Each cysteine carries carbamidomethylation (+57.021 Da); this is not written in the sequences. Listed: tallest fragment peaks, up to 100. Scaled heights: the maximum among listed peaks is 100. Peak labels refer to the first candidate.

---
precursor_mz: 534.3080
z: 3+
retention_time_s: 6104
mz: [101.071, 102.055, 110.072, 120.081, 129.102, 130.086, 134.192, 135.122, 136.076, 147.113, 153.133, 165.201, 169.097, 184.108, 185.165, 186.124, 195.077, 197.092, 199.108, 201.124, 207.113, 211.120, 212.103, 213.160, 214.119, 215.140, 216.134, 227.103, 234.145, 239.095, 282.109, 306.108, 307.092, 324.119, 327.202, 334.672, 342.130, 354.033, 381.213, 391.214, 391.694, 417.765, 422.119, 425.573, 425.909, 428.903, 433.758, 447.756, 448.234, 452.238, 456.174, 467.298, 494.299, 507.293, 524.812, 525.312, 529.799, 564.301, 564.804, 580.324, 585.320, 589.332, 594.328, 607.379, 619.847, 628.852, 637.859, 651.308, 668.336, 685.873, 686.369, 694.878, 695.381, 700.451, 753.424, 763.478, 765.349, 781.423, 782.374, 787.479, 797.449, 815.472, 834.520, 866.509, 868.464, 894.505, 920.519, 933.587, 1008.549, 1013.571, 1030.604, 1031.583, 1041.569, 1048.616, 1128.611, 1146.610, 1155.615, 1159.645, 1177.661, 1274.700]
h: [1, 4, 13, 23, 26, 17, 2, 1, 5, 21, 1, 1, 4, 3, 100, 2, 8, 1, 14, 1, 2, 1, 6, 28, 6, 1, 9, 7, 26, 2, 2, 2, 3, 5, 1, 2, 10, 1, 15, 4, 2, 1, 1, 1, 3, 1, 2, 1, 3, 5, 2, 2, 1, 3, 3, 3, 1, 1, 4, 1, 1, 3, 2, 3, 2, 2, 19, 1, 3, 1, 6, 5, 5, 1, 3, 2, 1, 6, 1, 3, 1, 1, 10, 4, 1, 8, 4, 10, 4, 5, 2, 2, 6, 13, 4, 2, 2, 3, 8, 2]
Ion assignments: 102.055 = Imm-E, 120.081 = Imm-F, 129.102 = y1-H2O, 130.086 = y1-NH3, 147.113 = y1, 184.108 = internal-NP-CO, 185.165 = a2, 186.124 = internal-VN-CO, 199.108 = internal-PE-CO, 212.103 = internal-NP, 213.160 = b2, 214.119 = internal-VN, 216.134 = y2-H2O, 227.103 = internal-PE, 234.145 = y2, 324.119 = internal-PED-H2O, 327.202 = b3, 342.130 = internal-PED, 381.213 = y3, 417.765 = y7^2, 425.573 = y11^3, 456.174 = internal-NPED, 467.298 = y8^2, 494.299 = y4, 524.812 = y9^2, 525.312 = y9^2 13C, 580.324 = y10-H2O^2, 589.332 = y10^2, 607.379 = y5, 628.852 = y11-H2O^2, 637.859 = y11^2, 668.336 = internal-PEDVAR, 685.873 = y12-H2O^2, 686.369 = y12-NH3^2, 694.878 = y12^2, 695.381 = y12^2 13C, 763.478 = y6, 834.520 = y7, 933.587 = y8, 1030.604 = y9-H2O, 1031.583 = y9-NH3, 1048.616 = y9, 1159.645 = y10-H2O, 1177.661 = y10, 1274.700 = y11
Proposed sequence: LVNPEDVARLIFSK 99%
PTMs: none; Molecular formula: C73H121N19O21; Precursor error: +2.3 ppm; Matched intensity: 75%; Protein: Heat shock 70 kDa protein 14 (Hspa14, Q99M31); Protein positions: 110-123; Observed mass: 1599.902 Da; Order taken from the database: L1-V2

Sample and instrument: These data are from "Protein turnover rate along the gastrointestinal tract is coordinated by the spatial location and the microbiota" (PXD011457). The sample was prepared from Mus musculus. The study measures protein turnover and expression of intestinal epithelial cell proteins in mice by in vivo stable isotope labelling over time. Five intestinal segments are compared, and germ-free mice are compared with conventionally raised mice. Conditions of this sample: fraction: SAX fraction pH 3. Enzyme used for proteolysis: trypsin. Fragmentation was carried out by HCD.